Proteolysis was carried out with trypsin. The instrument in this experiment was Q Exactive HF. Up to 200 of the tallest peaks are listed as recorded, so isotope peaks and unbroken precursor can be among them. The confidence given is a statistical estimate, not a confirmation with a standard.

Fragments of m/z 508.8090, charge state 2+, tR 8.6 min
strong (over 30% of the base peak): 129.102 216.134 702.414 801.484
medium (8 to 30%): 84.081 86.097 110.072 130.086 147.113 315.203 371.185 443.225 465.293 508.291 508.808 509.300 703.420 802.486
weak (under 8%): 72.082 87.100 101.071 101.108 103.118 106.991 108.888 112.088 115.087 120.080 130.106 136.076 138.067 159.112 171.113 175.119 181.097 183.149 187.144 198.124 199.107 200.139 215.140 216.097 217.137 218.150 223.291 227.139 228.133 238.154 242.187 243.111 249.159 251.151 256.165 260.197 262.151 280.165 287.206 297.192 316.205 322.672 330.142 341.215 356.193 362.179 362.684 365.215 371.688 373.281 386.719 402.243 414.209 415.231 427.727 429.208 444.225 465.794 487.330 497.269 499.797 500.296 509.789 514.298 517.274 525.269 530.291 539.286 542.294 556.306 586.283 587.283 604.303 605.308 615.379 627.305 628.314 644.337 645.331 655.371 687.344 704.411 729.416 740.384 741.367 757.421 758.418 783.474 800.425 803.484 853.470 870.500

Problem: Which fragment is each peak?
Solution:
  147.113 y1
  260.197 y2
  373.281 y3
  615.379 y5
  702.414 y6
  801.484 y7
  465.293 y8++
  216.134 b2
  315.203 b3
  530.291 b5
  644.337 b6
  322.672 b6++
  757.421 b7
  870.500 b8
  129.102 y1-H2O
  130.086 y1-NH3
  242.187 y2-H2O
  783.474 y7-H2O
  198.124 b2-H2O
  199.107 b2-NH3
  297.192 b3-H2O
  627.305 b6-NH3
  853.470 b8-NH3
  287.206 a3
  508.808 precursor++
  200.139 internal NI-CO
  216.097 internal SQ
  228.133 internal NI
  243.111 internal QN
  330.142 internal SQN
  356.193 internal QNI
  429.208 internal VSQN
  443.225 internal SQNI
  72.082 Imm-V
  84.081 Imm-K-NH3
  86.097 Imm-L/I
  101.071 Imm-Q
  101.108 Imm-K
  87.100 Imm-L/I isotope
  130.106 y1-H2O isotope
  217.137 b2 isotope
  316.205 b3 isotope
  444.225 internal SQNI isotope
  465.794 y8++ isotope
  628.314 b6-NH3 isotope
  703.420 y6 isotope
  758.418 b7 isotope
  802.486 y7 isotope
  803.484 y7 2nd isotope

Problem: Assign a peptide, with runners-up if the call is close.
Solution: SKVSQNIIK
P(correct): 99%

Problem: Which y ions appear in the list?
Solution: y1, y2, y3, y5, y6, y7 and y8.

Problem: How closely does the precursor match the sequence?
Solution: By calculation the m/z is 508.8086, which means an error of +0.8 ppm.